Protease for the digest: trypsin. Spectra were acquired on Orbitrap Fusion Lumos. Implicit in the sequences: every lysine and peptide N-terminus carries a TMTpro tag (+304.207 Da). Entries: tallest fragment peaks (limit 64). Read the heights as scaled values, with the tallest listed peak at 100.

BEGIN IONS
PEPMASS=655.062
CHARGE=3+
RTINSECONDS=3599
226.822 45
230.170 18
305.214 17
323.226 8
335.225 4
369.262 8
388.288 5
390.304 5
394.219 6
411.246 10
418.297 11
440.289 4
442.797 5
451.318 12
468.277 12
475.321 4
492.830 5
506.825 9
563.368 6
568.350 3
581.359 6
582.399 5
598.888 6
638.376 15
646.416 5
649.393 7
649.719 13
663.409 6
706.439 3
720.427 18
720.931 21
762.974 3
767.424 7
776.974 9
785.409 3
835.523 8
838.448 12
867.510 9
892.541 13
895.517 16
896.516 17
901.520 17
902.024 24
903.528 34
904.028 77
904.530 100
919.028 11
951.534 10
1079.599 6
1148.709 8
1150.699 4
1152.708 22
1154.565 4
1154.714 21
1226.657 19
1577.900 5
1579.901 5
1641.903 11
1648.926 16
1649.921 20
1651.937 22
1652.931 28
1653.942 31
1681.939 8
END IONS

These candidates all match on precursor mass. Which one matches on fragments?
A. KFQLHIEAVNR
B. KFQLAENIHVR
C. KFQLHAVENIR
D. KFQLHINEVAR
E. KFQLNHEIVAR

Candidate B, KFQLAENIHVR.

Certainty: high, 99%
Assigned peaks:
m/z 305.214: whole tag
m/z 369.262: b1²⁺
m/z 394.219: y3-NH3
m/z 411.246: y3
m/z 442.797: b2²⁺
m/z 506.825: b3²⁺
m/z 563.368: b4²⁺
m/z 598.888: b5²⁺
m/z 638.376: y5
m/z 649.393: precursor-NH3³⁺
m/z 663.409: b6²⁺
m/z 720.427: b7²⁺
m/z 720.931: b7²⁺+i
m/z 767.424: y6
m/z 776.974: b8²⁺
m/z 838.448: y7
m/z 951.534: y8
m/z 1079.599: y9
m/z 1226.657: y10